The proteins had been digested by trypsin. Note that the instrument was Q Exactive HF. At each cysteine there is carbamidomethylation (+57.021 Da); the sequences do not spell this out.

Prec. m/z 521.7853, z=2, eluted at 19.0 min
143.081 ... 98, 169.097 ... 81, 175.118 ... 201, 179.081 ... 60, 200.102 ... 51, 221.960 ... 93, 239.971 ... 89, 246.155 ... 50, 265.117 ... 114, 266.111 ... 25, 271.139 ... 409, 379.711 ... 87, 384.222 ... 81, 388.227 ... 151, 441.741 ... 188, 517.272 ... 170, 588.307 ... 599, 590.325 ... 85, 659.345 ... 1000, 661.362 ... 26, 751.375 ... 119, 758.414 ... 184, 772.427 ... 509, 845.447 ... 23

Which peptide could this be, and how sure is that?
{"AAQLAAEAAAR": "99%"}

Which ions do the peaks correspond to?
175.118 (y1); 246.155 (y2); 388.227 (y4); 517.272 (y5); 588.307 (y6); 659.345 (y7); 772.427 (y8); 143.081 (b2); 271.139 (b3); 384.222 (b4); 441.741 (y9-H2O++); 200.102 (internal AQ)